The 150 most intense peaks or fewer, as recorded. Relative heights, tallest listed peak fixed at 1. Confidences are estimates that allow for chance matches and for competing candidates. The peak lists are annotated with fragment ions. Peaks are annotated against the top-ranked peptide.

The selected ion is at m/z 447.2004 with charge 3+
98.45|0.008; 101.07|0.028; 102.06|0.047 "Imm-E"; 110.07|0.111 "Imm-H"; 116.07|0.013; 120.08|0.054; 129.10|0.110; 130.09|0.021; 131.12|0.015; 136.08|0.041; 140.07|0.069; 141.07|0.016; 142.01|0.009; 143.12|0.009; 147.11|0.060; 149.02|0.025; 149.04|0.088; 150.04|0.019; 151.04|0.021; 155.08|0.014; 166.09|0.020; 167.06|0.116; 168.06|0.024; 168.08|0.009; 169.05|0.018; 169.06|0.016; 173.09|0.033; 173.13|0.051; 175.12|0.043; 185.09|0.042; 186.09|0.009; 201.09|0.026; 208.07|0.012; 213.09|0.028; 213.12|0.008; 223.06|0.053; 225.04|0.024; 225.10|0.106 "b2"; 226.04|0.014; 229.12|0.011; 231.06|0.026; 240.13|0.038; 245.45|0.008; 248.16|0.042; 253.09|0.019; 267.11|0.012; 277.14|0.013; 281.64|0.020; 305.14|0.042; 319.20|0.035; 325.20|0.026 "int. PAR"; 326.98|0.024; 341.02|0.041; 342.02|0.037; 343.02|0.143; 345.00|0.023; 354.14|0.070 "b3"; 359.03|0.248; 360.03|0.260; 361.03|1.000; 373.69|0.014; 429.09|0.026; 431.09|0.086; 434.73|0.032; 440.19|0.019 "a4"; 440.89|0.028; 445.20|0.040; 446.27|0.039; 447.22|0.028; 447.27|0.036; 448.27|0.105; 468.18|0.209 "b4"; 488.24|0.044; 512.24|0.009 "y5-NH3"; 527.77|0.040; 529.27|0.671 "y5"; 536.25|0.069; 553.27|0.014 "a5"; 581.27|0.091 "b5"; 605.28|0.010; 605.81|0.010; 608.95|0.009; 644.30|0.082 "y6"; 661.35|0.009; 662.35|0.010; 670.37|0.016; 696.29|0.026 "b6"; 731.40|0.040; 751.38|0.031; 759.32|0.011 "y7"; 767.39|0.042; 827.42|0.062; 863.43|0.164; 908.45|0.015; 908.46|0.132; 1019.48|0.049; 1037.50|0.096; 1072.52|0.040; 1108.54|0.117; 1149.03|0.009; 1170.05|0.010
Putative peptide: SHENIDDPARAD
Certainty: 0.99
Other possibilities: none
Mods: none | Formula: C53H82N18O23 | Mass error: -0.5 ppm | Explained intensity: 24% | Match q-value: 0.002 | Order not fixed by the main ion series: S1-H2, P8-D12

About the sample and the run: Taxonomy: Arabidopsis thaliana. Peptides were produced with trypsin as the protease. For these measurements the instrument was Q Exactive. Charge deconvolution was applied to those fragments whose charge was readable.